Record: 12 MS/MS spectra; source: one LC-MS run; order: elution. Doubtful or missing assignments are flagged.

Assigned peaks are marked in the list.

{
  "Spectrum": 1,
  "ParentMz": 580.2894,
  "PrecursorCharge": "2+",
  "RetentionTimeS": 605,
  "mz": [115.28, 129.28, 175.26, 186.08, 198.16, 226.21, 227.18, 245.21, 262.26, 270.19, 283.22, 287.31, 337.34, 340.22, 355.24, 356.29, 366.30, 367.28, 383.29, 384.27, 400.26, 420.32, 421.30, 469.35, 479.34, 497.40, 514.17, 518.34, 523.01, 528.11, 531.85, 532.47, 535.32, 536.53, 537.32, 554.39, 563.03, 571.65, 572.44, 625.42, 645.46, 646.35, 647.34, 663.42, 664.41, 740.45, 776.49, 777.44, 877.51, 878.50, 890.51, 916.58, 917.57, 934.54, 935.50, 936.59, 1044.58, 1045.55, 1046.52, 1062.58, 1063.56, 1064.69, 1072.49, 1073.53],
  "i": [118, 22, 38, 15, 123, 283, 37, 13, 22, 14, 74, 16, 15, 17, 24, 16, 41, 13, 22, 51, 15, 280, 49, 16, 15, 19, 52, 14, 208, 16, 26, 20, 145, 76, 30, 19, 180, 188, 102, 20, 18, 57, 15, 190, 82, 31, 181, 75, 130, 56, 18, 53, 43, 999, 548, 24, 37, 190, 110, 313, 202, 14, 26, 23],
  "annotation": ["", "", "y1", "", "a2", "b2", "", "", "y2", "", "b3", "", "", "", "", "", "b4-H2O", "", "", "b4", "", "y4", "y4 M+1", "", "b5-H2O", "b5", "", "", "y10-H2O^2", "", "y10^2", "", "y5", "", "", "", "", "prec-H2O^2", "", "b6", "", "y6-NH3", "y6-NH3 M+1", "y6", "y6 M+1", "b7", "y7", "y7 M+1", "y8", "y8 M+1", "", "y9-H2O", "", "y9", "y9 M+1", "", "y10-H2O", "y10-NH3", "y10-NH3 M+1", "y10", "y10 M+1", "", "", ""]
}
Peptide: PQGTLQDGTSR, probability 99%
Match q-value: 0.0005
Specificity: one end was not made by the enzyme

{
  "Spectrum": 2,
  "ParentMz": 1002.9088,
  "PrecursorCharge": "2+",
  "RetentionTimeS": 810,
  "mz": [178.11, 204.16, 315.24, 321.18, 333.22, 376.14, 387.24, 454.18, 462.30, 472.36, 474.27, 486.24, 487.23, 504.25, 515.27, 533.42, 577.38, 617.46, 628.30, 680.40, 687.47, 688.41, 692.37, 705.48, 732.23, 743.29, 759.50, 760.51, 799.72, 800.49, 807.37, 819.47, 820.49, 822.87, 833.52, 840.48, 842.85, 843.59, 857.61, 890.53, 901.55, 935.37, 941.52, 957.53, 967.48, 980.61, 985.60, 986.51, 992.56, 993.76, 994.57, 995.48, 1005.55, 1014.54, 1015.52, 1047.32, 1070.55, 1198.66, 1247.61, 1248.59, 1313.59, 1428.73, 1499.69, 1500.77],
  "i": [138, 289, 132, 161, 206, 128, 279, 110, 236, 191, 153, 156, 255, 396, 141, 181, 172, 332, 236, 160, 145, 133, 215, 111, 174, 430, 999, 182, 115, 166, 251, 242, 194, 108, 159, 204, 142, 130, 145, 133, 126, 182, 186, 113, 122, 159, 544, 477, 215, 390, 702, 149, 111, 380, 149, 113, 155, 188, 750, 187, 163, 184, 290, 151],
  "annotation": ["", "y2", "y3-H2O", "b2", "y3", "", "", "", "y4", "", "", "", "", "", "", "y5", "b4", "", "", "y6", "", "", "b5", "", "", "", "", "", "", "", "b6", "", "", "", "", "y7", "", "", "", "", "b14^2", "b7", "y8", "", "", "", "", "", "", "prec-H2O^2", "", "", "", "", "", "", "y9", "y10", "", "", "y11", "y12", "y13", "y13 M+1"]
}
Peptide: C(+57.02)C(+57.02)K(+57.02)ADDKETC(+57.02)FAEEGK, probability 90%
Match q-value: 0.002

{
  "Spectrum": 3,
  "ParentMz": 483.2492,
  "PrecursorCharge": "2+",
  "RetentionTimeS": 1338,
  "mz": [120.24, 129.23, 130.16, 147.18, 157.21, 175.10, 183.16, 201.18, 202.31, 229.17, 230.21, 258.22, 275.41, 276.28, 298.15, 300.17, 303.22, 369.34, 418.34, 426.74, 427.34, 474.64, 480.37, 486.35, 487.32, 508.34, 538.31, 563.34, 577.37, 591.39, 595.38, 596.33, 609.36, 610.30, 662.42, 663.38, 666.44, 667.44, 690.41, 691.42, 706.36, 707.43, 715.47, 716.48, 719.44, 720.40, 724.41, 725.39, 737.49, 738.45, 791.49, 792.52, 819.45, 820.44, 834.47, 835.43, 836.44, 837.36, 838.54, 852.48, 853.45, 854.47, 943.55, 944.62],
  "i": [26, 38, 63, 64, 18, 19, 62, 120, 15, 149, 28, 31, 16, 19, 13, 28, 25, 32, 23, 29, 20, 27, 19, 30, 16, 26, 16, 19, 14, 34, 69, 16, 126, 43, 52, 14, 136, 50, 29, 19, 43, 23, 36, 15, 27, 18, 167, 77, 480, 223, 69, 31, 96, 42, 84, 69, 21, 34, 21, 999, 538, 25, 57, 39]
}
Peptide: unassigned

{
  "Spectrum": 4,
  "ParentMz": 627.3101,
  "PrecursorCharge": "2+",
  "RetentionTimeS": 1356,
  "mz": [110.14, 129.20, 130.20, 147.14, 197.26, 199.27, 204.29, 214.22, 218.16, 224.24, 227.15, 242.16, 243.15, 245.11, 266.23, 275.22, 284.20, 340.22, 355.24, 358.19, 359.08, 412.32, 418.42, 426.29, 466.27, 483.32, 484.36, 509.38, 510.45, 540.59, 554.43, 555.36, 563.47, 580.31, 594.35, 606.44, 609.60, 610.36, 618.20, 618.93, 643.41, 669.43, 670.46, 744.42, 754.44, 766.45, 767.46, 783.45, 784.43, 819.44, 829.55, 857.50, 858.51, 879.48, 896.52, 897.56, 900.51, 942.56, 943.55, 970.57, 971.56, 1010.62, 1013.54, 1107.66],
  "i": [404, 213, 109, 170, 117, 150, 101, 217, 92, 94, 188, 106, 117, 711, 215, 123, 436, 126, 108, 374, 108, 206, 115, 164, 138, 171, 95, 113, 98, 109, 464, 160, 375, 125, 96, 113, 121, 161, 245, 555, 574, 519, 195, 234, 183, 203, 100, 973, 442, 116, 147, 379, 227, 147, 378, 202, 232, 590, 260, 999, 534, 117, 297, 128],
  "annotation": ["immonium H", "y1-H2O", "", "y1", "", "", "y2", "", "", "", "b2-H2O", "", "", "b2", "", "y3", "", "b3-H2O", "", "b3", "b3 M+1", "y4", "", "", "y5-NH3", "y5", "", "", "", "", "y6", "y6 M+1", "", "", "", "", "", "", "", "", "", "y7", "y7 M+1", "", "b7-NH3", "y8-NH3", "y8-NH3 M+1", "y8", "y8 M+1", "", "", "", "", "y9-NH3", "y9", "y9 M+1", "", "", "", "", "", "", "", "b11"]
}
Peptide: EDLLNN(+0.98)AAHAGK, probability 95%
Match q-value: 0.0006

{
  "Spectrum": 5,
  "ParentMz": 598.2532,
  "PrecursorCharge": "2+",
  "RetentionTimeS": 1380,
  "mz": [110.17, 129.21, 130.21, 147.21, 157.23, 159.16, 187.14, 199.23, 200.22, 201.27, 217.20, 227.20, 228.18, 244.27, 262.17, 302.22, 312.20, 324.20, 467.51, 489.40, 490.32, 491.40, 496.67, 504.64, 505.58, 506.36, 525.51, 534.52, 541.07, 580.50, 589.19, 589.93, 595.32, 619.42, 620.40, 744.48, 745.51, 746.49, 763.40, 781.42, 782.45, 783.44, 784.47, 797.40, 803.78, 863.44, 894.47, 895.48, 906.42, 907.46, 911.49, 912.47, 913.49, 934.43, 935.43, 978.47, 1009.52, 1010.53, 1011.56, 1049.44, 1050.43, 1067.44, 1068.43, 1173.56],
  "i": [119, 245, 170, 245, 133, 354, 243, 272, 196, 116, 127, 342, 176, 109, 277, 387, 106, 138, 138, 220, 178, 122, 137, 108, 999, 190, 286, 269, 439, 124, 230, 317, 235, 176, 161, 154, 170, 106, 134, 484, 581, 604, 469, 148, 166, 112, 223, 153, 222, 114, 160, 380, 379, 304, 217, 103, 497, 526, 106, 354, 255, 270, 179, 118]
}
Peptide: no peptide assigned

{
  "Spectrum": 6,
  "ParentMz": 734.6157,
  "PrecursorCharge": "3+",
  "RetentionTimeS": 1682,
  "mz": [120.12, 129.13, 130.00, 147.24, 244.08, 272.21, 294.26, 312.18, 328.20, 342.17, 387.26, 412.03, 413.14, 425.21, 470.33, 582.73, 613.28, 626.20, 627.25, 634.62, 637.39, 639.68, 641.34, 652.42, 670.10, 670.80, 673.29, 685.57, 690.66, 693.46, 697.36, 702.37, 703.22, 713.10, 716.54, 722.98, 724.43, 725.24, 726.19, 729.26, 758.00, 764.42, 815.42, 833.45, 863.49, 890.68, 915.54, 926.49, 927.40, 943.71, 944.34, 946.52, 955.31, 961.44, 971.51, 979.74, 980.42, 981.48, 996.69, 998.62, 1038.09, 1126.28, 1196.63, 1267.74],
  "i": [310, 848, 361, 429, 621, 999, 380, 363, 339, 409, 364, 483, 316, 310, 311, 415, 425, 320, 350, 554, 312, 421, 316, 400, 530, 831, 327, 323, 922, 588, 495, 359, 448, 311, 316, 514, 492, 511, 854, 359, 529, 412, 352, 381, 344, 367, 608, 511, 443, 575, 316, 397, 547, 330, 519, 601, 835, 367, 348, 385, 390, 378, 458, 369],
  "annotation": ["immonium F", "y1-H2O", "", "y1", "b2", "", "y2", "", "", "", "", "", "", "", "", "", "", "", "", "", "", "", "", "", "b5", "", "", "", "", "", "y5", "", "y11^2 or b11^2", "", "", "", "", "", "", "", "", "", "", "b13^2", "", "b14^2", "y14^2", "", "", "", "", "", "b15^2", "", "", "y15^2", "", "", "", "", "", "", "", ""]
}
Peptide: DQEC(+57.02)DKFNQC(+57.02)GTC(+57.02)NEFK plus a sodium ion in place of a proton (+21.982 Da), site not determined, probability 90%

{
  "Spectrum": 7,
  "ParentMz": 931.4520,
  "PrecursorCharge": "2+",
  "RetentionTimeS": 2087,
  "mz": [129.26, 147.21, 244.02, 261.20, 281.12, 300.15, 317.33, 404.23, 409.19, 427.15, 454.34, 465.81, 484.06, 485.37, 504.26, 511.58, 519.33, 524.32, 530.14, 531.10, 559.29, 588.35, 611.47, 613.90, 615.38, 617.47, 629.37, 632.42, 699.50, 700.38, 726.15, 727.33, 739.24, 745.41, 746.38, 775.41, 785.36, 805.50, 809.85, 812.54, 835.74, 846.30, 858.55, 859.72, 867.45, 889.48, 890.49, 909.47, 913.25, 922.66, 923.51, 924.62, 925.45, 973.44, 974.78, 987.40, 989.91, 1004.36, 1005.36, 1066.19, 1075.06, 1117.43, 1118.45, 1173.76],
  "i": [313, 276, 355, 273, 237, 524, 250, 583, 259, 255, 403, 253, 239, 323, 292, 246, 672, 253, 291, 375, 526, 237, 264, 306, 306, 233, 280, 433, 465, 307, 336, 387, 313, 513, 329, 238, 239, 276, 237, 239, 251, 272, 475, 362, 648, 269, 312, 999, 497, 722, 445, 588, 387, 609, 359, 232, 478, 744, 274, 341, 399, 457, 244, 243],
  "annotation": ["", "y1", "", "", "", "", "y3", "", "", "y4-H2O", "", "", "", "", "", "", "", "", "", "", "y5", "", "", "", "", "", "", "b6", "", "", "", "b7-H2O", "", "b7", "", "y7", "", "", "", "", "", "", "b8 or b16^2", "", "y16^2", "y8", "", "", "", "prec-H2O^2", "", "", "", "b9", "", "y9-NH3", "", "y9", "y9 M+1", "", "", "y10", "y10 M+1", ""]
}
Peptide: KGGEMEILN(+0.98)NTDNQGIK, probability 65%; KGGEMEILNN(+0.98)TDNQGIK, probability 30%
Same sequence; the site is what is uncertain.

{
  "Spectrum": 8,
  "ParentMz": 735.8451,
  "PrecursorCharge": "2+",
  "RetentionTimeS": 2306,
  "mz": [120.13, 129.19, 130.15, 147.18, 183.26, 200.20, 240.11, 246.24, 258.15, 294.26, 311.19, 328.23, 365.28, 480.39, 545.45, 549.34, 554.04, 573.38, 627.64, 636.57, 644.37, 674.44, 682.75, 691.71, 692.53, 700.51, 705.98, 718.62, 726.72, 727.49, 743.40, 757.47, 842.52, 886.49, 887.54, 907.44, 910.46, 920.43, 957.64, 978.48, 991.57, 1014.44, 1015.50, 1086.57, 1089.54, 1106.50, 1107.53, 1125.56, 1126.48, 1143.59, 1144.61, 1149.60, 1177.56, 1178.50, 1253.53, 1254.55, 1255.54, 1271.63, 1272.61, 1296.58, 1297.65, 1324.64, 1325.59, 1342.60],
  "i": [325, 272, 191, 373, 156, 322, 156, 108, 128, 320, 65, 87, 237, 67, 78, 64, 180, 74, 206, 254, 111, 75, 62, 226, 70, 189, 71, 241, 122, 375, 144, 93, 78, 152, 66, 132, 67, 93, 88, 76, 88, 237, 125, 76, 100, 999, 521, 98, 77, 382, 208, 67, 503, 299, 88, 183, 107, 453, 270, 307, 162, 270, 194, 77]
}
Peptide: unassigned

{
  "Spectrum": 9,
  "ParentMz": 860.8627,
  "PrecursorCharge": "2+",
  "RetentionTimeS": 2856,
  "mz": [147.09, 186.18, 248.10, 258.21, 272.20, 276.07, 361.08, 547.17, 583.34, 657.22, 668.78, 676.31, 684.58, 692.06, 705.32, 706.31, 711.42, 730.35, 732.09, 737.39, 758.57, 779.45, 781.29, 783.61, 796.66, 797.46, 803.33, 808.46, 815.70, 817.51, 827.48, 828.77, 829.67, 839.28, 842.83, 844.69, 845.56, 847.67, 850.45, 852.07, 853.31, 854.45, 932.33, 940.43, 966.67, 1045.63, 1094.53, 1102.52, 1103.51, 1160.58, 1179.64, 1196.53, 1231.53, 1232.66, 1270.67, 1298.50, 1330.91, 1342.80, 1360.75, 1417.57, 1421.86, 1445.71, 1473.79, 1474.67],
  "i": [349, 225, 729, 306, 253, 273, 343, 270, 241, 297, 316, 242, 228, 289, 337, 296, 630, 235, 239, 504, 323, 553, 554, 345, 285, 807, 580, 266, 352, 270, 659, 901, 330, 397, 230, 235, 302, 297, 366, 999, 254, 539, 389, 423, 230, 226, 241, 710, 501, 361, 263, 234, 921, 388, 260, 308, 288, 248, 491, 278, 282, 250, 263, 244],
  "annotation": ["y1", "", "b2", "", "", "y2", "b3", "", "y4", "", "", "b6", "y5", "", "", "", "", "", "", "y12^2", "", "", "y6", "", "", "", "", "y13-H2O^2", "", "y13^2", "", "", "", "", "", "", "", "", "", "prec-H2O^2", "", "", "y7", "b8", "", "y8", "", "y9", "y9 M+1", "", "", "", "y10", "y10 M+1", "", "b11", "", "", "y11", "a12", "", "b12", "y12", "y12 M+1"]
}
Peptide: SC(+57.02)LEEGLEPTC(+57.02)FEK and a sodium ion in place of a proton (+21.982 Da), position not fixed by the fragments, probability 90%

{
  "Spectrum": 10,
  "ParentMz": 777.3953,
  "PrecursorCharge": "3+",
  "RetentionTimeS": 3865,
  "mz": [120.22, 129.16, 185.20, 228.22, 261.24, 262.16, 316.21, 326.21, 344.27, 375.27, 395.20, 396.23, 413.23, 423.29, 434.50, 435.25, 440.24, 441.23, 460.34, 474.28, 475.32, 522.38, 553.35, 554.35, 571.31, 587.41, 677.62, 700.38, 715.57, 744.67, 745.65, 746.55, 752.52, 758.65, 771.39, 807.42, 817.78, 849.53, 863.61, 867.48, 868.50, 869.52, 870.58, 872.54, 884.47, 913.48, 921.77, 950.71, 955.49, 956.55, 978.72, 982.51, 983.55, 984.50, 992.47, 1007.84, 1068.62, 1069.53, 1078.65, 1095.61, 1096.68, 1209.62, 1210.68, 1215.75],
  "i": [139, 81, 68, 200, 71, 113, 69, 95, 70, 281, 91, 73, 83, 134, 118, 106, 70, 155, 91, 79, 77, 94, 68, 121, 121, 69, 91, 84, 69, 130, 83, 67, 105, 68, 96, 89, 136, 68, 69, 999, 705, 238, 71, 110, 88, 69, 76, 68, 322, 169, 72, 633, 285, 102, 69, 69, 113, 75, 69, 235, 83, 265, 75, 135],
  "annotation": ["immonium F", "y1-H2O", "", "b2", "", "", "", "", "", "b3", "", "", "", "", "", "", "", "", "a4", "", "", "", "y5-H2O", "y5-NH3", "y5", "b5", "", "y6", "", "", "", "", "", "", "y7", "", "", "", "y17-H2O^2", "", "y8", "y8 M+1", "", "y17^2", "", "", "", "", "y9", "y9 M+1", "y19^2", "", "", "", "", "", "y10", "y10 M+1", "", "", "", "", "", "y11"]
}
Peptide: INFLVNN(+0.98)GGGQFLSPAEHISSK, probability 80%; INFLVN(+0.98)NGGGQFLSPAEHISSK, probability 15%
Same sequence; the site is what is uncertain.

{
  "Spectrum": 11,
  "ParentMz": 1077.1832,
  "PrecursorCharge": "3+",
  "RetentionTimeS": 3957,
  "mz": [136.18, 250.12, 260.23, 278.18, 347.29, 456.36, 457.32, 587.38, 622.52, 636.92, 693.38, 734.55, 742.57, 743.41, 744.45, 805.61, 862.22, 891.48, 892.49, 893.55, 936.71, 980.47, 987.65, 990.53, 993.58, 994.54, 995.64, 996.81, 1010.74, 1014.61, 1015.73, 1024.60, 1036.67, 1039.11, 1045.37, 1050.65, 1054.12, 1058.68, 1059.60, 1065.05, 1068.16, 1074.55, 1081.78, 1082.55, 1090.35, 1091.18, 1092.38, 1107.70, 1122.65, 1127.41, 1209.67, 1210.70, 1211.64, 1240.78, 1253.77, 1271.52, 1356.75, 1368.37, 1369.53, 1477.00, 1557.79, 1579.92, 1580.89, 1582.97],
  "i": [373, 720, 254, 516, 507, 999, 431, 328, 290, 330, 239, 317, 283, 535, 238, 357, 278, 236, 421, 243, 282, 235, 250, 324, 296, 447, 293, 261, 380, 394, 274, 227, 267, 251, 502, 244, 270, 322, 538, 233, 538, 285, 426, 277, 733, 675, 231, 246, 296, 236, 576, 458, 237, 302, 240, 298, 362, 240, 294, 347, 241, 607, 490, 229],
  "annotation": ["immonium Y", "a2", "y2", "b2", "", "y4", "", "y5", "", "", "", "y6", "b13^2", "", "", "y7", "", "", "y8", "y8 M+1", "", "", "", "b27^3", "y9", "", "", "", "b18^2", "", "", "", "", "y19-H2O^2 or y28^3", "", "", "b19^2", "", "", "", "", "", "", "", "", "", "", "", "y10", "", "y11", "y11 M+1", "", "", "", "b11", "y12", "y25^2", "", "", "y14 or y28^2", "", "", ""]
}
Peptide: NYSEGLTMHTHIVSTSNFSETSAFMPVLK selected as M+1, probability 90%

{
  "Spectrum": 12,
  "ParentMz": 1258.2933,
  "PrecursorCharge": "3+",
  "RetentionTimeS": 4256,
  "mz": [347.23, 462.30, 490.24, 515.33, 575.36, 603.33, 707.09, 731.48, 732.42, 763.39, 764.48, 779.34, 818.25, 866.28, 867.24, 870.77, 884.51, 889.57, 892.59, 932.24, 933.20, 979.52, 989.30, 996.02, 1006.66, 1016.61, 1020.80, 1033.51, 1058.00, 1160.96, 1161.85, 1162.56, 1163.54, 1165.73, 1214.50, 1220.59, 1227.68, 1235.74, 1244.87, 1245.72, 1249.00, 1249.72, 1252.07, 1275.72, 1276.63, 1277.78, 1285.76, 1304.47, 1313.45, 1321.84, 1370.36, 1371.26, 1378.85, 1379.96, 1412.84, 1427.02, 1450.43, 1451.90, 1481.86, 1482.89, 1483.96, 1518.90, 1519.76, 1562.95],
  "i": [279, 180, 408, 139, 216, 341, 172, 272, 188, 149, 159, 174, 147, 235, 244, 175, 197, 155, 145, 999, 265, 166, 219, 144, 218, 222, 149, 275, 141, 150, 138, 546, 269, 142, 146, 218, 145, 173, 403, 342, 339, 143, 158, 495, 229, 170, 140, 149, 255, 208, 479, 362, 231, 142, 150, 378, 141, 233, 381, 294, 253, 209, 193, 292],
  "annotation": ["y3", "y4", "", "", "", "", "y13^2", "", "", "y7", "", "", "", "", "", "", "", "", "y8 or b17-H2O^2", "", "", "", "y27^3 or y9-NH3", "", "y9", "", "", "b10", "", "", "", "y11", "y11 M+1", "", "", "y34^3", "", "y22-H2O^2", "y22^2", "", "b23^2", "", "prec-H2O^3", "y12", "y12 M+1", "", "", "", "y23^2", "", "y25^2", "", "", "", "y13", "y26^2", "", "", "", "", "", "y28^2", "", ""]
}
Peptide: LSTETGFALLGGHPC(+57.02)FLTTQDIHLGVNESLTDTAR selected as M+1, probability 90%
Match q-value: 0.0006

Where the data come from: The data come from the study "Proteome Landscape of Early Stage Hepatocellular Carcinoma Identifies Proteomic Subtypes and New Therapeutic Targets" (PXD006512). Species: Homo sapiens. Proteomic profiling of tumor and paired non-tumor liver tissues from patients with early-stage hepatocellular carcinoma, used to define proteomic subtypes with different clinical outcomes and candidate therapeutic targets. Each sample was pre-fractionated and analysed label-free. Digestion protease: trypsin. Acquired on Orbitrap Fusion with HCD. Fragments were measured at unit resolution, so match them within 0.5 m/z.